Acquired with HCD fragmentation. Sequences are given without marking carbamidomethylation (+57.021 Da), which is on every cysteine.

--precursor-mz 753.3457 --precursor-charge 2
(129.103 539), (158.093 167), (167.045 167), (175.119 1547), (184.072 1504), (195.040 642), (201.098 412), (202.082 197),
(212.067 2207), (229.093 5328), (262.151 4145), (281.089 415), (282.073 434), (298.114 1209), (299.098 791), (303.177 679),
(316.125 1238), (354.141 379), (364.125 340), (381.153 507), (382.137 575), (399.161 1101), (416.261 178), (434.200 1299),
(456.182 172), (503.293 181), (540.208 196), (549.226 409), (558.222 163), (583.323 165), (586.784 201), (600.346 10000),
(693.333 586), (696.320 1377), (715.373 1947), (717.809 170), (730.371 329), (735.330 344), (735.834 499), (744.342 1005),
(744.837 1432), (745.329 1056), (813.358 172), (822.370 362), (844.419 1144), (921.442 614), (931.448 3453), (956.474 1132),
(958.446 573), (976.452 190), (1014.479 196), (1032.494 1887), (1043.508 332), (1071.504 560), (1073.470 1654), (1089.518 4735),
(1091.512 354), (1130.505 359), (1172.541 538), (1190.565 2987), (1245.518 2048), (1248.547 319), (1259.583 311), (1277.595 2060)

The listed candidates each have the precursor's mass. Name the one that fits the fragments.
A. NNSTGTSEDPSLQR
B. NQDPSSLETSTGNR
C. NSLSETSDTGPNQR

A; NNSTGTSEDPSLQR. b and y ions with a match: 15 for A, 2 for B and 4 for C.

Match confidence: confident
Ions assigned: 158.093 [y1-NH3], 175.119 [y1], 184.072 [int(NS-H2O)], 201.098 [a2], 202.082 [int(NS)], 212.067 [b2-NH3], 229.093 [b2], 298.114 [b3-H2O], 299.098 [b3-NH3], 303.177 [y2], 316.125 [b3], 399.161 [b4-H2O], 416.261 [y3], 456.182 [b5-H2O], 503.293 [y4], 583.323 [y5-NH3], 586.784 [y11-H2O++], 600.346 [y5], 696.320 [y13++], 715.373 [y6], 744.342 [precursor-H2O++], 744.837 [precursor-NH3++], 844.419 [y7], 931.448 [y8], 1014.479 [y9-H2O], 1032.494 [y9], 1071.504 [y10-H2O], 1089.518 [y10], 1190.565 [y11], 1259.583 [y12-H2O], 1277.595 [y12]